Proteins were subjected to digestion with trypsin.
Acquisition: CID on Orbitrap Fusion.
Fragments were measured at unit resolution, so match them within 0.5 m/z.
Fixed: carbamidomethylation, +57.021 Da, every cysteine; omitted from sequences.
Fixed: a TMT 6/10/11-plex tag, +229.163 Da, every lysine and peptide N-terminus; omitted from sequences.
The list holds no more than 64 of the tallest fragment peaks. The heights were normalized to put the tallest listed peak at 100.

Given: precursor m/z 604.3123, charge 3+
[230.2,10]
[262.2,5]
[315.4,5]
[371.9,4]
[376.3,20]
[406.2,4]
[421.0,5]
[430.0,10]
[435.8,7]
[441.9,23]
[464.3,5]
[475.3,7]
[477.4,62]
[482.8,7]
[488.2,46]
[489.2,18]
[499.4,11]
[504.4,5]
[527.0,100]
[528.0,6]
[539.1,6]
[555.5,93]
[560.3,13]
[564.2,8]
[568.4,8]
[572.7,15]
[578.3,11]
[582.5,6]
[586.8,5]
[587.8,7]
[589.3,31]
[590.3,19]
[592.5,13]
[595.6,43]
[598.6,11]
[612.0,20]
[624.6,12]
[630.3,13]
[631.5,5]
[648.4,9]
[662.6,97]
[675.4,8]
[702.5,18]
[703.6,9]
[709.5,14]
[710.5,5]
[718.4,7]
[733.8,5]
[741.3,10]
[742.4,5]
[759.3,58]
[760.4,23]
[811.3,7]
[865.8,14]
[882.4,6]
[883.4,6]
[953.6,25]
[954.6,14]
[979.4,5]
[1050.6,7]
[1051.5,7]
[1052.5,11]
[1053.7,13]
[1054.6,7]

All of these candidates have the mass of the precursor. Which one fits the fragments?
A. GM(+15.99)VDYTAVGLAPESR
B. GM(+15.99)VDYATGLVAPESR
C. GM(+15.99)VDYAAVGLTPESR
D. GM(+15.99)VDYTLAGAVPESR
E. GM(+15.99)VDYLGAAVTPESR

It's C: GM(+15.99)VDYAAVGLTPESR.

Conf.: secure
Matched peaks: 262.2: y2 | 488.2: y4 | 589.3: y5 | 702.5: y6 | 759.3: y7 | 430.0: y8^2 | 582.5: y11^2 | 648.4: b4 | 811.3: b5 | 882.4: b6 | 953.6: b7 | 477.4: b7^2 | 1052.5: b8 | 527.0: b8^2 | 555.5: b9^2 | 612.0: b10^2 | 662.6: b11^2 | 630.3: b4-H2O | 598.6: parent-H2O^3 | 489.2: y4+i | 703.6: y6+i | 760.4: y7+i | 954.6: b7+i